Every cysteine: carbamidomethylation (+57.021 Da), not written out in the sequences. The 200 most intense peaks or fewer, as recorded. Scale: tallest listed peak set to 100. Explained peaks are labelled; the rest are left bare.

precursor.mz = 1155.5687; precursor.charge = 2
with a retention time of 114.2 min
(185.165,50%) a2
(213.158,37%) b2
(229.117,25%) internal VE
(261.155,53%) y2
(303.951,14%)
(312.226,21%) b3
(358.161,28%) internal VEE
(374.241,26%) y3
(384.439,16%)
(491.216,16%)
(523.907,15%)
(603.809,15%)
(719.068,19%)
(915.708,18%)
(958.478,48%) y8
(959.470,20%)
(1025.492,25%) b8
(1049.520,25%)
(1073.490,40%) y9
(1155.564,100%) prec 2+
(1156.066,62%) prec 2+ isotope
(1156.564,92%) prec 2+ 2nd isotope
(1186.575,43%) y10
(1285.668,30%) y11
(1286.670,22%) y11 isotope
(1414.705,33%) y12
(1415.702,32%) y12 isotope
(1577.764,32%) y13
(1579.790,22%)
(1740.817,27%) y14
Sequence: LVVEEYYEVLDHCSSILNK
Certainty: confident
Close rivals: nothing close
Elemental formula: C103H160N24O34S | Precursor error: -0.9 ppm | Intensity explained: 82% | Backbone bonds with an ion: 11 of 18 | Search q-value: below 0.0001 | Measured neutral mass: 2309.123 Da | Order not fixed by the main ion series: L1-V2, H12-I16, N18-K19

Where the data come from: The sample was sourced from Homo sapiens. Sample conditions: material: retinal pigment epithelium, organelle-enriched fraction; clinical group: no AMD (Minnesota Grading System stage 1). Protease: trypsin. Source instrument: Orbitrap Fusion Lumos.